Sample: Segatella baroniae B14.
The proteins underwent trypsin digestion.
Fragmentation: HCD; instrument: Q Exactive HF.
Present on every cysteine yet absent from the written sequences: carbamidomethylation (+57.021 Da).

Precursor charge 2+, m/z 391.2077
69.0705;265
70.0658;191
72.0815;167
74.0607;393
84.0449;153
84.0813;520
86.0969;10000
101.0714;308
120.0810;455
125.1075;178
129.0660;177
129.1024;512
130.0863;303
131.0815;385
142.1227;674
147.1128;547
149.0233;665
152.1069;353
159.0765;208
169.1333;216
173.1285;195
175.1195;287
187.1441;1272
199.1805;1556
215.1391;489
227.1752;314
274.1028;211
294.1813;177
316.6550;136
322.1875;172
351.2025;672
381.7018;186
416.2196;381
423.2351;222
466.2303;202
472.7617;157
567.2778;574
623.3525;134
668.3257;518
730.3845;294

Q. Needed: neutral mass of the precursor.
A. The expression (m/z − 1.00728) × 2 evaluates to 780.401 Da.

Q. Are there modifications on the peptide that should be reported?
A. None.

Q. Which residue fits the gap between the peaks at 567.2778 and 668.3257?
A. The gap amounts to 101.0479; the matching residue is threonine (T) at residue mass 101.0477.

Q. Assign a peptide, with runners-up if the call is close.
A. LTTDGFK
Conf.: 0.99

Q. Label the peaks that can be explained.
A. y(1) at 147.11, y(2) at 294.18, y(3) at 351.20, y(4) at 466.23, y(5) at 567.28, y(6) at 668.33, b(2) at 215.14, y(1)-H2O at 129.10, y(1)-NH3 at 130.09, a(2) at 187.14, int TDG at 274.10, immonium T at 74.06, immonium K-NH3 at 84.08, immonium L/I at 86.10, immonium F at 120.08

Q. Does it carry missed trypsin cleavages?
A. No, none.

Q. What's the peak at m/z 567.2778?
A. m/z 567.2778: y(5), the last 5 residues (TDGFK), charge 1+.